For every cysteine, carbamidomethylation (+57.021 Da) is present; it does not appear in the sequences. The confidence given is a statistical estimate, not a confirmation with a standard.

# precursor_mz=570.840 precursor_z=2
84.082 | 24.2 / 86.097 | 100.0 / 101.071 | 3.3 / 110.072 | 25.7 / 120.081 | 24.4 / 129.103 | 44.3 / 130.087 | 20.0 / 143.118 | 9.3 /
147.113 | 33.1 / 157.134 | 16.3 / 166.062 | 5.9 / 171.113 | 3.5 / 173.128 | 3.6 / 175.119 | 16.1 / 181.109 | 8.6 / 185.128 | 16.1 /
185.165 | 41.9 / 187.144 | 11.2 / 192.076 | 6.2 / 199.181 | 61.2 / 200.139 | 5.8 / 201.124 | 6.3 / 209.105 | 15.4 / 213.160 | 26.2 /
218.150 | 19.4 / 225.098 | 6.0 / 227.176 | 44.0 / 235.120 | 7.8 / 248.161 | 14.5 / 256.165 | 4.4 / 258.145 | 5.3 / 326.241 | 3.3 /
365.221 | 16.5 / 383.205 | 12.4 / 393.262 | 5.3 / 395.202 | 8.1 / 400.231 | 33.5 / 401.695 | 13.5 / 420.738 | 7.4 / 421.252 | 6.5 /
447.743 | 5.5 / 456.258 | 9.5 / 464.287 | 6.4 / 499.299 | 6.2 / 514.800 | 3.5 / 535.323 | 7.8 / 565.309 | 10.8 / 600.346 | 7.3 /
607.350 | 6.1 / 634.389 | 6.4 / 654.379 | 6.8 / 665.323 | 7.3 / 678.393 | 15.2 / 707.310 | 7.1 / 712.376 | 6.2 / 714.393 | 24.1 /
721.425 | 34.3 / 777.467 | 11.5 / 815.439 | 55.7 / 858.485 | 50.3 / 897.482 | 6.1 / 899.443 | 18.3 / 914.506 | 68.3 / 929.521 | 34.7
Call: IIVTNTVPQR - 0.99
Precursor neutral mass: 1139.665 Da
Fragment assignments: y1 = 175.119, y3 = 400.231, y4 = 499.299, y5 = 600.346, y6 = 714.393, y7 = 815.439, y8 = 914.506, b2 = 227.176, b3 = 326.241, y3-17 = 383.205, y8-17 = 897.482, a2 = 199.181, L/I immonium = 86.097, Q immonium = 101.071

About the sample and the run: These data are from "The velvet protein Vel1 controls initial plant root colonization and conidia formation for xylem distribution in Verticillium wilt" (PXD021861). The sample was sourced from Verticillium dahliae JR2. Conditions of this sample: strain: JR2; material: mycelium; medium: potato dextrose medium; time: 72 h growth; extract: GFP-Trap affinity pull-down. Proteins were proteolysed with trypsin. The instrument in this experiment was Q Exactive HF. Where isotope peaks gave a fragment's charge, it was converted to its singly charged m/z.